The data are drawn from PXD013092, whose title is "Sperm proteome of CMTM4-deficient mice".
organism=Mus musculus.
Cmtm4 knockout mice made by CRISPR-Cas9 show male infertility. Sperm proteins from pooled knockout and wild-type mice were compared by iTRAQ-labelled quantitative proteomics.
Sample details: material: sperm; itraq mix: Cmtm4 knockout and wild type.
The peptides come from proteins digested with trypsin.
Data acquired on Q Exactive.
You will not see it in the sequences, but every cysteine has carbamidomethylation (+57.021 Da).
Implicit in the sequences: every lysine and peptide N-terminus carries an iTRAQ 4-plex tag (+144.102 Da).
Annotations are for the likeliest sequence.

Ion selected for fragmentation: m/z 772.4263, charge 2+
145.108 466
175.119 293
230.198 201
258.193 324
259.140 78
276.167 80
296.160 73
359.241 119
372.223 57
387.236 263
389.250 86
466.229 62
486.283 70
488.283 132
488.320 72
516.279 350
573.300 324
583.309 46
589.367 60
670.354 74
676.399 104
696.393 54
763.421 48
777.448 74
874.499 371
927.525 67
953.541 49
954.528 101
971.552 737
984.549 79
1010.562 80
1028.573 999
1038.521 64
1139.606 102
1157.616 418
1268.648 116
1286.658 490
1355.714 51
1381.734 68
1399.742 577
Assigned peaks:
y1+ +R 175.119
y2+ +T 276.167
y3+ +L 389.250
y4+ +V 488.320
y5+ +T 589.367
y6+ +S 676.399
y7+ +T 777.448
y8+ +P 874.499
y9+ +P 971.552
y9++ 486.283
y10+ +G 1028.573
y11+ +E 1157.616
y12+ +E 1286.658
b1+ +L 258.193
b2+ +E 387.236
b3+ +E 516.279
b4+ +G 573.300
b5+ +P 670.354
y2-NH3+ 259.140
y3-NH3+ 372.223
y9-H2O+ 953.541
y9-NH3+ 954.528
y10-H2O+ 1010.562
y11-H2O+ 1139.606
y12-H2O+ 1268.648
b9-H2O+ 1038.521
a1+ 230.198
a2+ 359.241
a3+ 488.283
precursor-H2O++ 763.421
internal PPT 296.160
internal PPTSTV 583.309
intact tag 145.108
Assignment: LEEGPPTSTVLTR
Chance of being right: 0.99
Modified residues: only the fixed ones
Precursor error: +0.3 ppm
Explained intensity: 88%
Bond coverage: 12 of 12
Residues whose order the peaks leave open: none